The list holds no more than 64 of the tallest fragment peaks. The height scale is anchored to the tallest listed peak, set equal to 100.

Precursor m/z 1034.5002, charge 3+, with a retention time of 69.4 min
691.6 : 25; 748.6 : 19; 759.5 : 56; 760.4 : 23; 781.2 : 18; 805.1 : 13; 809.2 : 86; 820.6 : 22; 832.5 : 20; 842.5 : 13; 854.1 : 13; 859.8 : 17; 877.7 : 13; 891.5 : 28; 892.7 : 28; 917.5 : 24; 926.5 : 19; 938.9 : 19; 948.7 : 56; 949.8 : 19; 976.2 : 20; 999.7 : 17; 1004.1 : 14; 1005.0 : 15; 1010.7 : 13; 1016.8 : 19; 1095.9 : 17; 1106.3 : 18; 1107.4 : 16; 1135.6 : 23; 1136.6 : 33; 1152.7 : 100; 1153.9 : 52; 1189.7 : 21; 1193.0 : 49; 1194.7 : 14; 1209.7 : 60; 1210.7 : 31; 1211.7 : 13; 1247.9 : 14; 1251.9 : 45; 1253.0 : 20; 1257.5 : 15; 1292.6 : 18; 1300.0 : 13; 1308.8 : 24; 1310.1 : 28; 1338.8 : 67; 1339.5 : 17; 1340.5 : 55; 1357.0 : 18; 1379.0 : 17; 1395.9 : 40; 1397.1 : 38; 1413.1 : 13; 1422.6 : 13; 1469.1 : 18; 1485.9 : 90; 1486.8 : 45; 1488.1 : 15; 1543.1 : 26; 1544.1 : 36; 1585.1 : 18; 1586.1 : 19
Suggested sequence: FLEEAKNH(cam)YQAEVFSVNFAESEEAKK (speculative); else FLEEAK(cam)NHYQAEVFSVNFAESEEAKK (speculative); else (cam)-FLEEAKNHYQAEVFSVNFAESEEAKK (speculative); else FLEE(cam)AKNHYQAEVFSVNFAESEEAKK (speculative)
The fragments leave the site open.
Precursor neutral mass: 3100.479 Da
Annotation (first sequence):
691.6 : 25 <y6>; 748.6 : 19 <none>; 759.5 : 56 <b12²⁺>; 760.4 : 23 <none>; 781.2 : 18 <none>; 805.1 : 13 <none>; 809.2 : 86 <b13²⁺>; 820.6 : 22 <y7>; 832.5 : 20 <b7>; 842.5 : 13 <none>; 854.1 : 13 <none>; 859.8 : 17 <none>; 877.7 : 13 <none>; 891.5 : 28 <y8>; 892.7 : 28 <none>; 917.5 : 24 <none>; 926.5 : 19 <none>; 938.9 : 19 <none>; 948.7 : 56 <none>; 949.8 : 19 <none>; 976.2 : 20 <none>; 999.7 : 17 <none>; 1004.1 : 14 <none>; 1005.0 : 15 <none>; 1010.7 : 13 <none>; 1016.8 : 19 <none>; 1095.9 : 17 <none>; 1106.3 : 18 <b18²⁺>; 1107.4 : 16 <none>; 1135.6 : 23 <y19²⁺ or y10-NH3>; 1136.6 : 33 <none>; 1152.7 : 100 <y10>; 1153.9 : 52 <none>; 1189.7 : 21 <b9>; 1193.0 : 49 <y20²⁺>; 1194.7 : 14 <none>; 1209.7 : 60 <none>; 1210.7 : 31 <none>; 1211.7 : 13 <none>; 1247.9 : 14 <none>; 1251.9 : 45 <y11>; 1253.0 : 20 <y11 M+1>; 1257.5 : 15 <none>; 1292.6 : 18 <y22²⁺>; 1300.0 : 13 <none>; 1308.8 : 24 <none>; 1310.1 : 28 <none>; 1338.8 : 67 <y12>; 1339.5 : 17 <none>; 1340.5 : 55 <none>; 1357.0 : 18 <y23²⁺>; 1379.0 : 17 <b23²⁺>; 1395.9 : 40 <none>; 1397.1 : 38 <none>; 1413.1 : 13 <none>; 1422.6 : 13 <none>; 1469.1 : 18 <none>; 1485.9 : 90 <y13>; 1486.8 : 45 <y13 M+1>; 1488.1 : 15 <none>; 1543.1 : 26 <none>; 1544.1 : 36 <none>; 1585.1 : 18 <y14>; 1586.1 : 19 <y14 M+1>

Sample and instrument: Species sampled: Mus musculus. Conditions of this sample: strain: C57BL/6J; material: soleus muscle; treatment: spaceflight. Proteolysis was carried out with trypsin. Analysis was carried out on LTQ Orbitrap Elite. The fragment scans are low resolution (about ±0.5 m/z).